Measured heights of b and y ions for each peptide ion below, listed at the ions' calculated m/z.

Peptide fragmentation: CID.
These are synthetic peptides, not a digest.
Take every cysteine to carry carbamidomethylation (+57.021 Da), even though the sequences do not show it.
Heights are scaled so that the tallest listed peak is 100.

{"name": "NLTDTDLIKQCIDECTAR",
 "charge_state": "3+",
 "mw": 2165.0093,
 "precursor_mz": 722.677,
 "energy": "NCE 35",
 "ms2": [[228.13, 5, "b2"], [329.18, 2, "b3"], [347.20, 1, "y3"], [444.21, 2, "b4"], [507.23, 4, "y4"], [512.71, 2, "y8 2+"], [545.26, 1, "b5"], [571.81, 1, "b10 2+"], [576.74, 3, "y9 2+"], [636.28, 5, "y5"], [640.79, 35, "y10 2+"], [651.82, 2, "b11 2+"], [660.28, 2, "b6"], [697.33, 7, "y11 2+"], [708.36, 6, "b12 2+"], [751.30, 17, "y6"], [753.87, 6, "y12 2+"], [765.88, 3, "b13 2+"], [773.37, 2, "b7"], [811.39, 6, "y13 2+"], [830.40, 2, "b14 2+"], [861.91, 8, "y14 2+"], [864.39, 5, "y7"], [886.45, 7, "b8"], [910.41, 4, "b15 2+"], [919.42, 25, "y15 2+"], [960.94, 13, "b16 2+"], [969.95, 100, "y16 2+"], [996.46, 1, "b17 2+"], [1014.55, 1, "b9"], [1024.42, 3, "y8"], [1026.49, 2, "y17 2+"], [1152.48, 1, "y9"]]}

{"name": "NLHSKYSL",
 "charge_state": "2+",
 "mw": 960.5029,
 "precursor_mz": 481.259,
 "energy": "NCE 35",
 "ms2": [[219.13, 6, "y2"], [228.13, 6, "b2"], [365.19, 10, "b3"], [367.70, 100, "y6 2+"], [372.20, 3, "b6 2+"], [382.20, 3, "y3"], [415.71, 17, "b7 2+"], [424.24, 23, "y7 2+"], [452.23, 3, "b4"], [510.29, 4, "y4"], [580.32, 4, "b5"], [597.32, 29, "y5"], [734.38, 37, "y6"], [743.38, 5, "b6"], [830.42, 3, "b7"]]}

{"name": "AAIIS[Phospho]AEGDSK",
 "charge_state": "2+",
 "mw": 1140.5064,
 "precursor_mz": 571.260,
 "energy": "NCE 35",
 "ms2": [[234.14, 14, "y2"], [256.17, 35, "b3"], [303.64, 1, "y6 2+"], [349.17, 7, "y3"], [369.25, 21, "b4"], [406.19, 19, "y4"], [443.68, 25, "y8 2+"], [500.22, 90, "y9 2+"], [535.24, 25, "y5"], [536.25, 8, "b5"], [606.27, 15, "y6"], [607.29, 5, "b6"], [736.33, 6, "b7"], [773.27, 68, "y7"], [793.35, 4, "b8"], [886.36, 100, "y8"], [908.38, 16, "b9"], [995.41, 8, "b10"], [999.44, 8, "y9"]]}